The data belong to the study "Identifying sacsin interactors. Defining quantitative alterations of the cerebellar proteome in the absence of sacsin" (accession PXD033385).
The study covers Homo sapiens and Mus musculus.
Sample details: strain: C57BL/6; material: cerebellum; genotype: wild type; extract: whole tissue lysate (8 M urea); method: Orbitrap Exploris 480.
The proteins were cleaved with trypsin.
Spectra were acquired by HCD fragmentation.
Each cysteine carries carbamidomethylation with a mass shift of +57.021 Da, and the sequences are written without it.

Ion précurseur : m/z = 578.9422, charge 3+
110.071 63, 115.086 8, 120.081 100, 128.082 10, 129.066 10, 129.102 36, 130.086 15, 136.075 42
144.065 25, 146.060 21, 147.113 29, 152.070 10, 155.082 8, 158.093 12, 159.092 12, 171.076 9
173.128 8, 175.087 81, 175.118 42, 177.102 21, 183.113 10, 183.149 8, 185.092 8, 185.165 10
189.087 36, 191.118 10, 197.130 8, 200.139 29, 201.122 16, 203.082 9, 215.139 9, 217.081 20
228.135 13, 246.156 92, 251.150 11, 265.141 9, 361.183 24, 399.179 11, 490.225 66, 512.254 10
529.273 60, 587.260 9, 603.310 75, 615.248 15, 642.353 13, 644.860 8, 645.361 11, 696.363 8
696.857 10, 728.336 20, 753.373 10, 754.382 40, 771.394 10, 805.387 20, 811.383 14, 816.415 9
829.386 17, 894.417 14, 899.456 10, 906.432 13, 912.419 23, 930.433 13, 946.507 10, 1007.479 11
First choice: DTFNHLTTW[Oxidation]LEDAR, 0.90
Molecular formula: C76H111N21O26; Precursor mass error: +2.2 ppm; Share of listed intensity explained: 51%; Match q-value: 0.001; Measured neutral mass: 1733.805 Da
Peak annotations: 175.118 [y1]; 246.156 [y2]; 361.183 [y3]; 490.225 [y4]; 603.310 [y5]; 805.387 [y6]; 906.432 [y7]; 1007.479 [y8]; 217.081 [b2]; 615.248 [b5]; 728.336 [b6]; 829.386 [b7]; 930.433 [b8]; 158.093 [y1-NH3]; 912.419 [b8-H2O]; 189.087 [a2]; 587.260 [a5]; 197.130 [int(LT-H2O)]; 215.139 [int(LT)]; 251.150 [int(HL)]; 399.179 [int(FNH)]; 110.071 [Imm-H]; 120.081 [Imm-F]; 159.092 [Imm-W]